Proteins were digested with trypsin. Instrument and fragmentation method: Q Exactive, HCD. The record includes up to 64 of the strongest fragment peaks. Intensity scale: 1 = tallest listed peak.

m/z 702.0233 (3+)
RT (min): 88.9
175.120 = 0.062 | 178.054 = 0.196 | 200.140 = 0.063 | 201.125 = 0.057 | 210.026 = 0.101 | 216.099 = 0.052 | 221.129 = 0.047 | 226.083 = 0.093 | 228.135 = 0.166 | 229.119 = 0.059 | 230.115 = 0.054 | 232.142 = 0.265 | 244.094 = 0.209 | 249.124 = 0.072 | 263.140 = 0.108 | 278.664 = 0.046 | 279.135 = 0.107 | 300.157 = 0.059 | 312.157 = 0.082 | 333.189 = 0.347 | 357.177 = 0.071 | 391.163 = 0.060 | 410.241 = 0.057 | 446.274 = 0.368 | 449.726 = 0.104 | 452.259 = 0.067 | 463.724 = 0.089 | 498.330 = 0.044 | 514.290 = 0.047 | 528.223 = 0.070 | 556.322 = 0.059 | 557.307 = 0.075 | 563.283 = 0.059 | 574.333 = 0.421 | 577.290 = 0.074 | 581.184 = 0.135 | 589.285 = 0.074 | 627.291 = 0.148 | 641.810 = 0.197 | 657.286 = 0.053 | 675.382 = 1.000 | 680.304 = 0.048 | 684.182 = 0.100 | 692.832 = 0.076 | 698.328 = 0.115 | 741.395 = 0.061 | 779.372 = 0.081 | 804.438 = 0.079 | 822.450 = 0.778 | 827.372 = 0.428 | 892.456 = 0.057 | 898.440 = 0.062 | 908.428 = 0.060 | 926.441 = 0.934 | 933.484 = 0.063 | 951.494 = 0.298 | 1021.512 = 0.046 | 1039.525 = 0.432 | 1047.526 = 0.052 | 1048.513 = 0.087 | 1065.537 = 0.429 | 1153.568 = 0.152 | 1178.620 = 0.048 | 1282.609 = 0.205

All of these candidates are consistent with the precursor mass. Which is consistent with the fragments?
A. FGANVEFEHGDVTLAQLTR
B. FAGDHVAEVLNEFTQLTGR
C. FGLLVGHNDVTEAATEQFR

B fits best.

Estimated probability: 99%
Assigned peaks: 675.382 (y_6+); 926.441 (b_9+); 822.450 (y_7+); 1039.525 (b_10+); 1065.537 (y_9+); 827.372 (b_8+); 574.333 (y_5+); 446.274 (y_4+); 333.189 (y_3+); 951.494 (y_8+); 232.142 (y_2+); 244.094 (int(NE)); 1282.609 (b_12+); 641.810 (b_12++); 228.135 (int(LN)); 1153.568 (b_11+); 627.291 (b_6+); 698.328 (b_7+); 226.083 (int(NE-H2O)); 463.724 (b_9++); 1048.513 (y_9-NH3+); 804.438 (y_7-H2O+); 557.307 (y_5-NH3+); 577.290 (b_11++); 249.124 (int(FT)); 357.177 (int(LNE)); 528.223 (b_5+); 933.484 (y_8-H2O+); 200.140 (int(LN-CO)); 175.120 (y_1+); 898.440 (a_9+); 391.163 (b_4+); 908.428 (b_9-H2O+); 556.322 (y_5-H2O+); 300.157 (int(VAE)); 229.119 (int(EV)); 201.125 (int(EV-CO)); 230.115 (int(TQ)); 216.099 (int(NE-CO)); 1047.526 (y_9-H2O+); 1178.620 (y_10+); 221.129 (int(FT-CO)); 1021.512 (b_10-H2O+); 278.664 (y_5-H2O++)